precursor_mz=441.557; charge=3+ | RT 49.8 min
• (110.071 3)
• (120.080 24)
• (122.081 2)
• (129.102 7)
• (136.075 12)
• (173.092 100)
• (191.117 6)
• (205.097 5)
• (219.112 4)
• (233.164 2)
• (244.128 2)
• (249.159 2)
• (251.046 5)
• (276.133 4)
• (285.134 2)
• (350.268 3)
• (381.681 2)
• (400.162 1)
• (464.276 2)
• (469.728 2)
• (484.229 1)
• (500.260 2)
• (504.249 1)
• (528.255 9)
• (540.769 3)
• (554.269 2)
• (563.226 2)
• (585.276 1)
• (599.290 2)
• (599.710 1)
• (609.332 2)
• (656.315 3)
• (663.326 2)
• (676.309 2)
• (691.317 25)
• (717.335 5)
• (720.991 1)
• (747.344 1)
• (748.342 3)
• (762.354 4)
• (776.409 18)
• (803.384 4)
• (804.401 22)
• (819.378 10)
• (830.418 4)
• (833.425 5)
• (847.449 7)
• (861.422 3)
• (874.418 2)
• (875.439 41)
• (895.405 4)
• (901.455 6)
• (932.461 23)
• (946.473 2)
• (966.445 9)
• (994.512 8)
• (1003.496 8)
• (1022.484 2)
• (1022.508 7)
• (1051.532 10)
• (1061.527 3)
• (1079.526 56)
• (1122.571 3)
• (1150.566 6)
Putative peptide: KDFHYIAFGAPG
Reliability: 0.99
Modified residues: none
Bonds covered: 9 of 11
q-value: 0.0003
From protein: Integrin alpha-6 (ITGA6, E1BFQ6)
Organism: Bos taurus
Observed mass: 1321.649 Da
Residues whose order the peaks leave open: K1-D2, P11-G12
Annotated peaks: 173.092 -> y2, 1079.526 -> b9, 875.439 -> b7, 691.317 -> b5, 120.080 -> F immonium, 932.461 -> y9, 804.401 -> b6, 776.409 -> a6, 136.075 -> Y immonium, 1051.532 -> a9, 528.255 -> b4, 994.512 -> a8, 847.449 -> a7, 1022.508 -> b8, 191.117 -> int. AF-28, 1150.566 -> b10, 205.097 -> int. FG, 276.133 -> int. AFG, 219.112 -> int. AF, 110.071 -> H immonium, 1122.571 -> a10, 1061.527 -> b9-18, 563.226 -> int. DFHY, 500.260 -> a4, 244.128 -> b2, 663.326 -> a5, 285.134 -> int. FH, 400.162 -> int. DFH

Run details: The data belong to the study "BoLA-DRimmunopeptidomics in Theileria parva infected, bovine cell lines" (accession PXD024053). This sample is of Bos taurus origin. No protease was used to prepare these peptides.